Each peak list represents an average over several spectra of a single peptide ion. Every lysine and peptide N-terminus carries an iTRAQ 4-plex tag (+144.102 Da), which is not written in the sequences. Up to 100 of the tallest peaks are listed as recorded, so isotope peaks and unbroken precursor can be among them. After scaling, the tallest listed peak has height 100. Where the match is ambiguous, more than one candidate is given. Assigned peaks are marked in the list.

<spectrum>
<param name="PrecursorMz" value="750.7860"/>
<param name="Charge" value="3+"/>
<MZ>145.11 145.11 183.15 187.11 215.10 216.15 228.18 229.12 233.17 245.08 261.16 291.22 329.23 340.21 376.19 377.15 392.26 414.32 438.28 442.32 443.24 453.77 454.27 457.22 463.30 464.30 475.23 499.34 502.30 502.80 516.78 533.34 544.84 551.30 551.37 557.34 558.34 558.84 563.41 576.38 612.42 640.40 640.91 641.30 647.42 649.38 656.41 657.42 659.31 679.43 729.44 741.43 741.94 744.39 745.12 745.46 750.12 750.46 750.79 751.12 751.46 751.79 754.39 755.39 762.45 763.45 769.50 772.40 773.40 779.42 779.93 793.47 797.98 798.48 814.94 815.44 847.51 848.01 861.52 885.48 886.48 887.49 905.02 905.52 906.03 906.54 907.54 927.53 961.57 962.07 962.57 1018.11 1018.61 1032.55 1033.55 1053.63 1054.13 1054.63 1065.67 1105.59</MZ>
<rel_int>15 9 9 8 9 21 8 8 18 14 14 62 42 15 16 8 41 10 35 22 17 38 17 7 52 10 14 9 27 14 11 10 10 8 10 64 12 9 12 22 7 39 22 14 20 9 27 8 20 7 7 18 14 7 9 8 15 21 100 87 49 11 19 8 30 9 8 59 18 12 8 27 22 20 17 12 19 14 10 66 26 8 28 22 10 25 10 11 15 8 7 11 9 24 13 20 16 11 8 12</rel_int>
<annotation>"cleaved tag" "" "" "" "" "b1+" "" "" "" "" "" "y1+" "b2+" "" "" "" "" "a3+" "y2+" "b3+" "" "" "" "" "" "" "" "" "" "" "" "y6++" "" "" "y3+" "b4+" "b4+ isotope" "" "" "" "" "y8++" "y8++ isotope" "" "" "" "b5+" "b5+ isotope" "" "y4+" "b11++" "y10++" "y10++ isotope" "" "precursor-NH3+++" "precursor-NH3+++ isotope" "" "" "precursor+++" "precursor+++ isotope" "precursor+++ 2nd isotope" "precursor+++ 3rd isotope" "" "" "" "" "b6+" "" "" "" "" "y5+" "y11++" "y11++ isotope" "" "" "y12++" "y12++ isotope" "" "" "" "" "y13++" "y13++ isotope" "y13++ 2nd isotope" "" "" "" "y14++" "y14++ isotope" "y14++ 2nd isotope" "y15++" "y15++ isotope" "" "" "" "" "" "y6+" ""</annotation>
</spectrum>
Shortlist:
1) ALIDVISDTLKNQIFK, 0.99
Theoretical neutral mass: 2249.3360 Da

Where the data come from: The sample analysed here came from Plasmodium falciparum. Fragmentation mode: HCD.